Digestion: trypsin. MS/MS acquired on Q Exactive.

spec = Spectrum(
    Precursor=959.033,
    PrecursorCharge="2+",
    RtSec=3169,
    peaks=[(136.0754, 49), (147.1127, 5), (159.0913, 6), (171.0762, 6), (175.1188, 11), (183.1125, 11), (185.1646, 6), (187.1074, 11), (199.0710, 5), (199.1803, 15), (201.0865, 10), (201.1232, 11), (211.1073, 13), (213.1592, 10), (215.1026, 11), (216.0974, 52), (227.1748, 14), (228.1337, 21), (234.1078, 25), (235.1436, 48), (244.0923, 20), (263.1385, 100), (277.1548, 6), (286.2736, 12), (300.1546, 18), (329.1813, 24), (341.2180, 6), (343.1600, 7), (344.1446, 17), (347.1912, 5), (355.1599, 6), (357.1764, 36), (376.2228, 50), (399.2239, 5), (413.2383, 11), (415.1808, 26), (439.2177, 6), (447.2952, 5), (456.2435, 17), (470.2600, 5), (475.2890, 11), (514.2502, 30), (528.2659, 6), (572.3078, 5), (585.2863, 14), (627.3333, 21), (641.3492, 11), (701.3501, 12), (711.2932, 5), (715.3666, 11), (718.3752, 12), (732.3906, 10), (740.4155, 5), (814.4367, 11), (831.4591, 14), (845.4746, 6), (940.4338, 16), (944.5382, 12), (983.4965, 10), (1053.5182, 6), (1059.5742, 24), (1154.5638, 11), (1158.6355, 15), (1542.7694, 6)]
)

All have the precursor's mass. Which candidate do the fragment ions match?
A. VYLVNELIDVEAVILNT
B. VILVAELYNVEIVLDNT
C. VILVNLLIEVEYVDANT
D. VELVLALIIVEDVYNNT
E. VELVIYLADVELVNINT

Candidate A: VYLVNELIDVEAVILNT. Number of matched b and y ions: 10 for A, 2 for B, 2 for C, 1 for D and 2 for E.

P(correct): 0.99
Interpreted peaks:
234.1078: y2+
347.1912: y3+
263.1385: b2+
376.2228: b3+
475.2890: b4+
718.3752: b6+
831.4591: b7+
944.5382: b8+
1059.5742: b9+
1158.6355: b10+
216.0974: y2-H2O+
329.1813: y3-H2O+
572.3078: b5-NH3+
701.3501: b6-NH3+
814.4367: b7-NH3+
235.1436: a2+
447.2952: a4+
185.1646: LV-CO internal
187.1074: DV-CO internal
199.1803: LI-CO internal
201.0865: EA internal
213.1592: LV internal
215.1026: DV internal
227.1748: LI internal
228.1337: LN internal
244.0923: NE internal
277.1548: YL internal
300.1546: VEA internal
341.2180: ILN internal
343.1600: VNE internal
344.1446: DVE internal
357.1764: NEL internal
399.2239: VEAV internal
413.2383: EAVI internal
415.1808: DVEA internal
456.2435: LVNE internal
470.2600: NELI internal
136.0754: imm Y